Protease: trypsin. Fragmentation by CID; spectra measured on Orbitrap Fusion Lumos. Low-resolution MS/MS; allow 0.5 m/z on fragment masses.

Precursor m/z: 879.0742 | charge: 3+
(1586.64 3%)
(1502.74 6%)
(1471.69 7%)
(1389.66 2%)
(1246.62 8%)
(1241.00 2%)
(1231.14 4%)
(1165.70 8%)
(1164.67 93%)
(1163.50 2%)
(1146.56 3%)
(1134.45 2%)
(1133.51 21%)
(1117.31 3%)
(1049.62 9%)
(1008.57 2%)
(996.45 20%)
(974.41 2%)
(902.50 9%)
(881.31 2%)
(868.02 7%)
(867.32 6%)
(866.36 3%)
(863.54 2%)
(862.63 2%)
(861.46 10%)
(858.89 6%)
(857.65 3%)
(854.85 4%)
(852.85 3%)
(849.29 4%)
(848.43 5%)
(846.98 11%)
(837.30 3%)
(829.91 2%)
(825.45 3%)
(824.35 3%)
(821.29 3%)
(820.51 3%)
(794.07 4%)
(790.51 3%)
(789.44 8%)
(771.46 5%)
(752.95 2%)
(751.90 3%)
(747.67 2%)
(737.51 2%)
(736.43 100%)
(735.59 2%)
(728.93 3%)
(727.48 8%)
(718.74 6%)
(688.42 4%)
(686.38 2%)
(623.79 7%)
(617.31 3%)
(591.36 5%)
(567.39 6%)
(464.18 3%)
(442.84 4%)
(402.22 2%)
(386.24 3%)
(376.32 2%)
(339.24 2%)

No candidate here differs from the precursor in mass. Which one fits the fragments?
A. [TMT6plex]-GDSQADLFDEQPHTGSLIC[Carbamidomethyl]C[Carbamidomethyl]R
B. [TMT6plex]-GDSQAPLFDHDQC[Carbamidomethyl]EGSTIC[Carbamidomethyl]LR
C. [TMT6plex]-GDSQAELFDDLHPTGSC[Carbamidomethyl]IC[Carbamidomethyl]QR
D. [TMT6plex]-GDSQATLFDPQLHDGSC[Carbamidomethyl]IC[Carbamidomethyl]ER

(D)
Looking at matched b and y ions, we get 7 for A, 6 for B, 7 for C and 27 for D.

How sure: 0.99
Interpreted peaks:
y3 +C[Carbamidomethyl]ER	464.18
y6 +SC[Carbamidomethyl]I	824.35
y7 +G	881.31
y8 +D	996.45
y9 +H	1133.51
y9^2	567.39
y10 +L	1246.62
y10^2	623.79
y12 +PQ	1471.69
y12^2	736.43
y13 +D	1586.64
y13^2	794.07
y16^2 +TLF	974.41
b2 +[TMT6plex]-GD	402.22
b4 +SQ	617.31
b5 +A	688.42
b6 +T	789.44
b7 +L	902.50
b8 +F	1049.62
b9 +D	1164.67
b11 +PQ	1389.66
b12 +L	1502.74
b12^2	751.90
b13^2 +H	820.51
b20^2	1231.14
b6-H2O	771.46
b9-H2O	1146.56
b11-H2O^2	686.38
b6 13C	790.51
y9 13C	1134.45
b9 13C	1165.70